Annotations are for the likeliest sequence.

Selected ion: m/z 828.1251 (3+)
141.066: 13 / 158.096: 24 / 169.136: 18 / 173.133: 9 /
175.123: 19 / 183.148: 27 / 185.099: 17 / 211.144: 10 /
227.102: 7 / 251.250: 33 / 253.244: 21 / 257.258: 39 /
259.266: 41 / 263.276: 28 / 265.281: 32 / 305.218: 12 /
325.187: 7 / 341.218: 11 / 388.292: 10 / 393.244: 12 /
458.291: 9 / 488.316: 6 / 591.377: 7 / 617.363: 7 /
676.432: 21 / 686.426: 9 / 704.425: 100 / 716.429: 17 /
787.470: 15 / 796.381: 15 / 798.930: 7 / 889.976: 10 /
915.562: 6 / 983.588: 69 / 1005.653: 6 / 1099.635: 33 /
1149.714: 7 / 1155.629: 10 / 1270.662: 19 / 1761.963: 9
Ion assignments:
- 488.316: y4
- 617.363: y5
- 716.429: y6
- 787.470: y7
- 983.588: y9
- 1155.629: y11
- 1270.662: y12
- 889.976: y17++
- 704.425: b4
- 1099.635: b8
- 798.930: b13++
- 1761.963: y17-NH3
- 686.426: b4-H2O
- 676.432: a4
- 183.148: internal PL-CO
- 211.144: internal PL
- 325.187: internal PLN
- 591.377: internal ASK[TMTpro]
Best candidate: [Acetyl]-AASK[TMTpro]PLNALDGDPVAVESLLR (0.90)
Modifications: acetylation on the N-terminus and a TMTpro tag on K4
Mass error: -9.2 ppm
Explained intensity: 50%
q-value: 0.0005
Neutral mass: 2481.353 Da
Order not shown by the fragments: A1-K4, P5-A8, G11-D12, S18-R21

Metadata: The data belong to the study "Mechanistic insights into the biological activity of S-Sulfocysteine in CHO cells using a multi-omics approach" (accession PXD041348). This one is from Cricetulus griseus. Sample details: run type: fraction series; strain: CHO-K1 GS; material: cells; extract: tryptic peptides, high pH reversed-phase fraction; fraction: fraction 2. Digestion protease: trypsin. The spectra were recorded on timsTOF Pro.